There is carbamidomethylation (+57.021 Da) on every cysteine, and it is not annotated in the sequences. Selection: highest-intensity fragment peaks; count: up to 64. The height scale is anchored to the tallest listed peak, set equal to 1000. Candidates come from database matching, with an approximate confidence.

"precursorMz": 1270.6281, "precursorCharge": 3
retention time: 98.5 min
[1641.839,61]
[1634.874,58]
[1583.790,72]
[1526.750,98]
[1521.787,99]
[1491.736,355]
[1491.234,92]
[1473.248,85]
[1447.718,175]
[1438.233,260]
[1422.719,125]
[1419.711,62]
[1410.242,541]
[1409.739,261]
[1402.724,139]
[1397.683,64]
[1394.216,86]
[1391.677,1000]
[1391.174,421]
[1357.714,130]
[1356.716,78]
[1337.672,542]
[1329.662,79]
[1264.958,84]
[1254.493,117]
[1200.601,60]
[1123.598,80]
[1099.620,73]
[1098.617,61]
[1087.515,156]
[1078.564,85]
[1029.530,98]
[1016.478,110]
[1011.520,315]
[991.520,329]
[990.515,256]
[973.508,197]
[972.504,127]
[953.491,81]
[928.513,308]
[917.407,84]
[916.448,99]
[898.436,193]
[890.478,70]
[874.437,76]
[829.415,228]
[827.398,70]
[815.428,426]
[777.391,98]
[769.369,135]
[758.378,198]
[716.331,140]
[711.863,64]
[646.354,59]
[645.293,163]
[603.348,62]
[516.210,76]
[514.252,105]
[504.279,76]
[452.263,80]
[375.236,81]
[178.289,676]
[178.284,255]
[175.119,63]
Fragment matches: y25++ isotope at 1391.677, y25++ at 1391.174, b10-H2O at 1011.520, b8 at 829.415, b7 at 758.378, b9-H2O at 898.436, y26++ at 1447.718, b6 at 645.293, y7 at 769.369, y14 at 1422.719, b5 at 514.252, y15 at 1521.787, b9 at 916.448, y28++ at 1526.750, b10 at 1029.530, y27++ at 1491.234, prec-NH3+++ at 1264.958, y9 at 953.491, y4 at 452.263, y11 at 1123.598, y14++ at 711.863, y16 at 1634.874
Best hit: AAIEEMLASLP[Oxidation]AEW[Dioxidation]CNIDILVNNAGLALGMEPAHK
Probability correct: 40%
Neutral mass: 3808.862 Da

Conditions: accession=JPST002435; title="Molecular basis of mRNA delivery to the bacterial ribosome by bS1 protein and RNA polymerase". The origin of the sample is Escherichia coli. Protease used: trypsin. Instrument and fragmentation method: Orbitrap Fusion Lumos, HCD.